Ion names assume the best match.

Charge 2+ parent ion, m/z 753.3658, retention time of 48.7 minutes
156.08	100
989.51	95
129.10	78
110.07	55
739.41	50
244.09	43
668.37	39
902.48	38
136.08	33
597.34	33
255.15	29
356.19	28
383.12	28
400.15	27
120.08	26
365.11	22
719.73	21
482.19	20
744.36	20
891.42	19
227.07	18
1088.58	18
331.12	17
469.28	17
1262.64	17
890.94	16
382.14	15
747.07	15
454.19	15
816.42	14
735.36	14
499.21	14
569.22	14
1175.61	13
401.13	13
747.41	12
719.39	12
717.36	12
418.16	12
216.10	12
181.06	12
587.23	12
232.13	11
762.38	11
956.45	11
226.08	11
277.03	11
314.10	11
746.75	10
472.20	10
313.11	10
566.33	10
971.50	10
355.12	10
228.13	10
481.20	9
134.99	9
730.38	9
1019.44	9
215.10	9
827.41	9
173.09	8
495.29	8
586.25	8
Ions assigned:
ion	m/z
y1 +H	156.08
y2 +V	255.15
y3 +T	356.19
y4 +L	469.28
y6 +GA	597.34
y7 +A	668.37
y8 +A	739.41
y9 +Y	902.48
y10 +S	989.51
y11 +V	1088.58
y12 +S	1175.61
y13 +S	1262.64
b2 +QD	244.09
b3 +S	331.12
b4 +S	418.16
y10-H2O	971.50
b2-H2O	226.08
b2-NH3	227.07
b3-H2O	313.11
b3-NH3	314.10
b4-H2O	400.15
b4-NH3	401.13
b5-H2O	499.21
b6-H2O	586.25
b6-NH3	587.23
b11-H2O	1019.44
a2	216.10
precursor-H2O^2	744.36
immonium H	110.07
immonium Y	136.08
Top hit: QDSSVSYAAGALTVH (0.99)
Molecular formula: C64H100N18O24 | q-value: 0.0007 | Protein: Protein MEMO1 (MEMO1, Q9Y316) | Position in protein: 283-297 | Precursor neutral mass: 1504.717 Da | Residues the ladder does not order: Q1-D2, G10-A11

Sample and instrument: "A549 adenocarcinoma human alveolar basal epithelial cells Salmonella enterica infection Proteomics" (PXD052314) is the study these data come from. Organisms in this study: Escherichia coli and Homo sapiens. Experimental condition: strain: A549; material: cells. The peptides were analyzed without enzymatic digestion. Acquired on Orbitrap Exploris 480 with HCD.